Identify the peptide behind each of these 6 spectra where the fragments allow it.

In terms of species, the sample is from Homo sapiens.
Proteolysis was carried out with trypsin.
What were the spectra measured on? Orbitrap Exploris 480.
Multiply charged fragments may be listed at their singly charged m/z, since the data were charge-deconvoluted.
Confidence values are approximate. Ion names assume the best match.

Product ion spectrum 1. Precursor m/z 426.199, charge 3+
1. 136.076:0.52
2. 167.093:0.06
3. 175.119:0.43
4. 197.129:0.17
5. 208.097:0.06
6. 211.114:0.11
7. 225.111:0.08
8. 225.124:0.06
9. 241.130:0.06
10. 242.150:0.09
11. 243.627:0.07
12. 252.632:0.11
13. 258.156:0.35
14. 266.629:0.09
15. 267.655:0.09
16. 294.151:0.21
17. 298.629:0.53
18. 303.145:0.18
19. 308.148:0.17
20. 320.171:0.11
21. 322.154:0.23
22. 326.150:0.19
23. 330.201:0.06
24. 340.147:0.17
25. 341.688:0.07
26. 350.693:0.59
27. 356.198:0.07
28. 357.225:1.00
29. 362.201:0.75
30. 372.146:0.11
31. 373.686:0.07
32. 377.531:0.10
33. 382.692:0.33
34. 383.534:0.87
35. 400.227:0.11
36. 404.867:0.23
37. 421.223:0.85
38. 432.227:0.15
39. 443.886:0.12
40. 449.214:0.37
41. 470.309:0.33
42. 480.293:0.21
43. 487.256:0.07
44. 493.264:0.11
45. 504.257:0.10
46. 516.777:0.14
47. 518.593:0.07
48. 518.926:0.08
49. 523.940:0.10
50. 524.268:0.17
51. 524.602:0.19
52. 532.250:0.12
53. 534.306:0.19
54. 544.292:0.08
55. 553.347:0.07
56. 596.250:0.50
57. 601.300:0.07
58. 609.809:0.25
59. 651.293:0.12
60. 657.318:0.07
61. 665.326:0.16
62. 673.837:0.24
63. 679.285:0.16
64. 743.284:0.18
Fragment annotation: 175.119 -> y1 | 322.154 -> y2 | 421.223 -> y3 | 211.114 -> y3++ | 534.306 -> y4 | 267.655 -> y4++ | 320.171 -> b2 | 449.214 -> b3 | 225.111 -> b3++ | 743.284 -> b5 | 372.146 -> b5++ | 258.156 -> y2-CH4SO | 357.225 -> y3-CH4SO | 470.309 -> y4-CH4SO | 303.145 -> b2-NH3 | 404.867 -> precursor-CH4SO+++ | 136.076 -> imm Y
Top hit: YREMM[Dioxidation]IVM[Oxidation]R
Assignment confidence: 0.70
Runners-up: YREM[Dioxidation]MIVM[Oxidation]R (confidence 0.15)

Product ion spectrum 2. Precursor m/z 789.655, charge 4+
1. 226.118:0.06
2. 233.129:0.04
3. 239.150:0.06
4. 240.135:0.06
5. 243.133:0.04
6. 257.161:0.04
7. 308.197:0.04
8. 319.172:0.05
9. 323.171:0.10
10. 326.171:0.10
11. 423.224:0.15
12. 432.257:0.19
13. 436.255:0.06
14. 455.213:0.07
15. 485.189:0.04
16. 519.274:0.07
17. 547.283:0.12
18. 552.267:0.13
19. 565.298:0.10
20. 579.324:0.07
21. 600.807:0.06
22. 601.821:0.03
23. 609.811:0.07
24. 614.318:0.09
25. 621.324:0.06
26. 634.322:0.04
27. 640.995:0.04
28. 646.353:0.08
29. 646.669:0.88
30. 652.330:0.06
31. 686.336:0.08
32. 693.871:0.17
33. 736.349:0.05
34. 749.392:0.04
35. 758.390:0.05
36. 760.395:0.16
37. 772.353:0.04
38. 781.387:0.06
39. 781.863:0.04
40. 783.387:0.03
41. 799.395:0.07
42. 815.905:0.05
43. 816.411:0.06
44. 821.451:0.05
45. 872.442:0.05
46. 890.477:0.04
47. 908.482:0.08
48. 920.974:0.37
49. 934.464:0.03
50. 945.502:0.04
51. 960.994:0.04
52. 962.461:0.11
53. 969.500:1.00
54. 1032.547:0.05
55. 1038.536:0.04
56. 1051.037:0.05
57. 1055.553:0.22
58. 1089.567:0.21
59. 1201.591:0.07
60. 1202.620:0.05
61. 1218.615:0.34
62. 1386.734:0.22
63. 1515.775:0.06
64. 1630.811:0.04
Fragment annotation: 319.172 -> y3 | 432.257 -> y4 | 547.283 -> y5 | 646.353 -> y6 | 760.395 -> y7 | 1032.547 -> y9 | 1089.567 -> y10 | 1386.734 -> y13 | 693.871 -> y13++ | 1515.775 -> y14 | 758.390 -> y14++ | 1630.811 -> y15 | 815.905 -> y15++ | 872.442 -> y16++ | 920.974 -> y17++ | 614.318 -> y17+++ | 969.500 -> y18++ | 646.669 -> y18+++ | 1051.037 -> y19++ | 257.161 -> b2 | 579.324 -> b5 | 821.451 -> b7 | 908.482 -> b8 | 1055.553 -> b9 | 1218.615 -> b10 | 609.811 -> b10++ | 749.392 -> y14-H2O++ | 960.994 -> y18-NH3++ | 239.150 -> b2-H2O | 240.135 -> b2-NH3 | 890.477 -> b8-H2O | 519.274 -> b9-H2O++ | 1201.591 -> b10-NH3 | 600.807 -> b10-H2O++ | 226.118 -> internal-QP | 243.133 -> internal-IE | 308.197 -> internal-PPL | 323.171 -> internal-QPP | 326.171 -> internal-PLD | 423.224 -> internal-PPLD | 436.255 -> internal-PPQI | 455.213 -> internal-PLDE | 552.267 -> internal-PPLDE | 565.298 -> internal-PPQIE | 652.330 -> internal-PPQIES | 816.411 -> y15++ 13C
Top hit: KQPPQIESFYPPLDEPSIGSK[Carbamidomethyl]NVDLSGR
Assignment confidence: 0.75

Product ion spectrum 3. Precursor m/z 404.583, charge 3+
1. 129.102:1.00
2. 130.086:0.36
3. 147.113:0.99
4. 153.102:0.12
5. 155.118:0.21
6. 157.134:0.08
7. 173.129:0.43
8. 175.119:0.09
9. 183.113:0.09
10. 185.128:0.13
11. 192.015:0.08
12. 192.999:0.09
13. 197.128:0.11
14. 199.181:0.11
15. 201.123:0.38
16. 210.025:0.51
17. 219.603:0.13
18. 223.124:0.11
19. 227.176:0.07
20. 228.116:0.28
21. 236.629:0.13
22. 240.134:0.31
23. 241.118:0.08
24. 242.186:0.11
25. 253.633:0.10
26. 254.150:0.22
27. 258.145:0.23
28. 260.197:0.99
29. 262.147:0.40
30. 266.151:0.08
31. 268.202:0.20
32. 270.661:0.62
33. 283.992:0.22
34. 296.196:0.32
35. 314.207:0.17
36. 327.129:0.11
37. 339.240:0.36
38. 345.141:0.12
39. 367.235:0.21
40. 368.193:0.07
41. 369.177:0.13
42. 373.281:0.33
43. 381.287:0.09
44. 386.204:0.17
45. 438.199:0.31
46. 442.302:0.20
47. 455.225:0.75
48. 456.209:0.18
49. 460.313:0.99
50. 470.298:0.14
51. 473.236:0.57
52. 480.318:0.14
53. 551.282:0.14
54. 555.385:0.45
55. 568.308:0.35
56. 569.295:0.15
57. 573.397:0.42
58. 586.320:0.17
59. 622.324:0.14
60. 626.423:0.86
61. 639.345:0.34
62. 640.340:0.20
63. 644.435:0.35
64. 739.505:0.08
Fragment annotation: 147.113 -> y1 | 260.197 -> y2 | 373.281 -> y3 | 460.313 -> y4 | 573.397 -> y5 | 644.435 -> y6 | 258.145 -> b2 | 386.204 -> b3 | 455.225 -> b4 | 228.116 -> b4++ | 568.308 -> b5 | 639.345 -> b6 | 129.102 -> y1-H2O | 130.086 -> y1-NH3 | 242.186 -> y2-H2O | 442.302 -> y4-H2O | 555.385 -> y5-H2O | 626.423 -> y6-H2O | 314.207 -> y6-NH3++ | 739.505 -> y7-H2O | 240.134 -> b2-H2O | 241.118 -> b2-NH3 | 368.193 -> b3-H2O | 369.177 -> b3-NH3 | 438.199 -> b4-NH3 | 219.603 -> b4-NH3++ | 551.282 -> b5-NH3 | 622.324 -> b6-NH3 | 155.118 -> internal-S[Dehydrated]L-CO | 157.134 -> internal-LA-CO | 173.129 -> internal-LS-CO | 183.113 -> internal-S[Dehydrated]L | 185.128 -> internal-LA | 199.181 -> internal-IL-CO | 201.123 -> internal-LS | 227.176 -> internal-IL | 254.150 -> internal-S[Dehydrated]LA | 327.129 -> internal-EQS[Dehydrated] | 367.235 -> internal-S[Dehydrated]LAL
Top hit: KEQS[Dehydrated]LALSILK
Assignment confidence: 0.35
Runners-up: KEQSLALS[Dehydrated]ILK (confidence 0.05)

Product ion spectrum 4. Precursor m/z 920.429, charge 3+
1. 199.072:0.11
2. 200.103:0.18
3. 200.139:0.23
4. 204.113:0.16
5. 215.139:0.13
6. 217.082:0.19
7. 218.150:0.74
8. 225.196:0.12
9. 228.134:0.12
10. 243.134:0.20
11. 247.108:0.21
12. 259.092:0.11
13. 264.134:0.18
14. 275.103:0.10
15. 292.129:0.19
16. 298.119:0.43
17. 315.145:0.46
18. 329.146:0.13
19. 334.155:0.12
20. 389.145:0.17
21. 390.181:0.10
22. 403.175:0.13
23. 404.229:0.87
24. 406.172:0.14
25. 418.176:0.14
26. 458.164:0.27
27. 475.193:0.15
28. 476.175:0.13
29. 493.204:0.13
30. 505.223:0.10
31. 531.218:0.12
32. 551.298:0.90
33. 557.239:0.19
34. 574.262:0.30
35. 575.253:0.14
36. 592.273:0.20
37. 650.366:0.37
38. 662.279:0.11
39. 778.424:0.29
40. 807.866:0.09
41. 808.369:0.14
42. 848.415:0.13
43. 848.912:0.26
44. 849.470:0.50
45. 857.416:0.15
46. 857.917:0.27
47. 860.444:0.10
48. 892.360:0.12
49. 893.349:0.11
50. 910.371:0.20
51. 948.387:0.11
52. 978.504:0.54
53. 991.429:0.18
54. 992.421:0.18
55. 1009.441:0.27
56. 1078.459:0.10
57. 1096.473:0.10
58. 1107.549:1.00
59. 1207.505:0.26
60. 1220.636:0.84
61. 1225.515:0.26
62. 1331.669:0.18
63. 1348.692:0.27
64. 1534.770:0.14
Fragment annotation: 218.150 -> y2 | 404.229 -> y3 | 551.298 -> y4 | 650.366 -> y5 | 778.424 -> y6 | 849.470 -> y7 | 978.504 -> y8 | 1107.549 -> y9 | 1220.636 -> y10 | 1348.692 -> y11 | 1534.770 -> y12 | 292.129 -> b2 | 406.172 -> b3 | 493.204 -> b4 | 592.273 -> b5 | 910.371 -> b8 | 1009.441 -> b9 | 1096.473 -> b10 | 1225.515 -> b11 | 200.139 -> y2-H2O | 1331.669 -> y11-NH3 | 275.103 -> b2-NH3 | 389.145 -> b3-NH3 | 475.193 -> b4-H2O | 476.175 -> b4-NH3 | 574.262 -> b5-H2O | 662.279 -> b6-NH3 | 892.360 -> b8-H2O | 893.349 -> b8-NH3 | 991.429 -> b9-H2O | 992.421 -> b9-NH3 | 1078.459 -> b10-H2O | 1207.505 -> b11-H2O | 264.134 -> a2 | 199.072 -> internal-SE-H2O | 200.103 -> internal-AQ | 215.139 -> internal-LE-CO | 217.082 -> internal-SE | 228.134 -> internal-QV | 243.134 -> internal-LE | 259.092 -> internal-EE | 315.145 -> internal-WQ | 329.146 -> internal-EAQ | 334.155 -> internal-FW | 418.176 -> internal-VSC[Propionamide]G | 531.218 -> internal-SEWQ
Top hit: QYNSVSC[Propionamide]GVSEWQLEEAQVFWAK
Assignment confidence: 0.75

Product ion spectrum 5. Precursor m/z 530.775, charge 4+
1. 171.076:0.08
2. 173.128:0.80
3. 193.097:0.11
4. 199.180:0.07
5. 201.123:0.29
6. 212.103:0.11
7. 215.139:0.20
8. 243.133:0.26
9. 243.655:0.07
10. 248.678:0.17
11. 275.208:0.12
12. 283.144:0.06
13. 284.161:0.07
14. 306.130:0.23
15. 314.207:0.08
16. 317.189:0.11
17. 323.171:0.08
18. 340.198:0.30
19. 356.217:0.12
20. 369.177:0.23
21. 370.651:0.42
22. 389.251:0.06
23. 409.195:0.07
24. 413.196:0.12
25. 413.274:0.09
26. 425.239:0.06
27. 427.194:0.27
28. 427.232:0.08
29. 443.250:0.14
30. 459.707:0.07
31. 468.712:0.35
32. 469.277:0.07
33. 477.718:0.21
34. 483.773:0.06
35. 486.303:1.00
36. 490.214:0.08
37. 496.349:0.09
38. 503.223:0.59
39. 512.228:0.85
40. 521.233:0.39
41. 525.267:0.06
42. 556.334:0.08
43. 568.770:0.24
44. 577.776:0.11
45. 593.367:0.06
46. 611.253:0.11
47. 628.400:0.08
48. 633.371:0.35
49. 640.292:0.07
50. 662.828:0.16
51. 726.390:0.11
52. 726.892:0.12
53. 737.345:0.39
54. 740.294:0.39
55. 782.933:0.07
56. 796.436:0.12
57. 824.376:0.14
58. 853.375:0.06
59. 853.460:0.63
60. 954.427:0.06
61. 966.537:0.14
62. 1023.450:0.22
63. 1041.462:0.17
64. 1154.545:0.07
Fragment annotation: 275.208 -> y2 | 389.251 -> y3 | 486.303 -> y4 | 243.655 -> y4++ | 633.371 -> y5 | 317.189 -> y5++ | 796.436 -> y6 | 853.460 -> y7 | 427.232 -> y7++ | 966.537 -> y8 | 483.773 -> y8++ | 409.195 -> b3 | 611.253 -> b5 | 306.130 -> b5++ | 740.294 -> b6 | 370.651 -> b6++ | 853.375 -> b7 | 427.194 -> b7++ | 954.427 -> b8 | 477.718 -> b8++ | 1041.462 -> b9 | 521.233 -> b9++ | 1154.545 -> b10 | 577.776 -> b10++ | 662.828 -> b12++ | 469.277 -> y4-NH3 | 468.712 -> b8-H2O++ | 1023.450 -> b9-H2O | 512.228 -> b9-H2O++ | 568.770 -> b10-H2O++ | 173.128 -> internal-SL-CO | 201.123 -> internal-SL | 212.103 -> internal-PN | 215.139 -> internal-LT | 243.133 -> internal-EL | 314.207 -> internal-SLL | 340.198 -> internal-PNK
Top hit: [Formyl]-SRHSDELTSLLGYFPNKK
Assignment confidence: 0.70
Runners-up: S[Formyl]RHSDELTSLLGYFPNKK (confidence 0.10)

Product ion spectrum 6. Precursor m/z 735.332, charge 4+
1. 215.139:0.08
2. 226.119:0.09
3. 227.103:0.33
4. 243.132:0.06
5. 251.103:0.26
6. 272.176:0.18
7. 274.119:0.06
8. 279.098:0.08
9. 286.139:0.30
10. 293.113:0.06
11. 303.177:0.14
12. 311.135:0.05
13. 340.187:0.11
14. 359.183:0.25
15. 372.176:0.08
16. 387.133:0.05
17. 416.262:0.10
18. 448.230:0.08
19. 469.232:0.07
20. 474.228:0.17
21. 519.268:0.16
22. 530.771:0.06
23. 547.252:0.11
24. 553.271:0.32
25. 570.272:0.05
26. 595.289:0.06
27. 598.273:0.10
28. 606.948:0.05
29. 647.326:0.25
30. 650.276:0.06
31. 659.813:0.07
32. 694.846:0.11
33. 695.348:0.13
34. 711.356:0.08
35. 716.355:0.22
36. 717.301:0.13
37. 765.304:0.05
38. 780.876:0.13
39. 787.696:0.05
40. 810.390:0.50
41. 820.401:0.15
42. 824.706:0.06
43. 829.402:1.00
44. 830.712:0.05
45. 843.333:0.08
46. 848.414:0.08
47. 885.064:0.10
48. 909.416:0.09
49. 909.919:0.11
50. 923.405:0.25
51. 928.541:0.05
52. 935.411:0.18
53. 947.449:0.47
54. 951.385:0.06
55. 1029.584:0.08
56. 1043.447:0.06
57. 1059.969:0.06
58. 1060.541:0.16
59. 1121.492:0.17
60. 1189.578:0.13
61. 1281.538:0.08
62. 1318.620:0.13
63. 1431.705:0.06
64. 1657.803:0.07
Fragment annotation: 448.230 -> y3 | 519.268 -> y4 | 647.326 -> y5 | 810.390 -> y6 | 947.449 -> y7 | 474.228 -> y7++ | 1060.541 -> y8 | 530.771 -> y8++ | 1189.578 -> y9 | 595.289 -> y9++ | 1318.620 -> y10 | 659.813 -> y10++ | 1431.705 -> y11 | 716.355 -> y11++ | 780.876 -> y12++ | 1657.803 -> y13 | 829.402 -> y13++ | 553.271 -> y13+++ | 909.416 -> y14++ | 1059.969 -> y16++ | 787.696 -> y18+++ | 830.712 -> y19+++ | 885.064 -> y20+++ | 923.405 -> y21+++ | 286.139 -> b3 | 935.411 -> b8 | 1121.492 -> b9 | 359.183 -> y2-H2O | 820.401 -> y13-H2O++ | 215.139 -> internal-EL-CO | 227.103 -> internal-PE | 243.132 -> internal-EL | 251.103 -> internal-DY-CO | 274.119 -> internal-AW[Oxidation] | 279.098 -> internal-DY | 293.113 -> internal-YE | 340.187 -> internal-PEL | 372.176 -> internal-ELE | 387.133 -> internal-C[Carbamidomethyl]PE | 469.232 -> internal-PELE | 598.273 -> internal-PELEE | 711.356 -> internal-PELEEL | 909.919 -> y14++ 13C
Top hit: GLDYENKDWC[Carbamidomethyl]PELEELHYQAAW[Oxidation]R
Assignment confidence: 0.70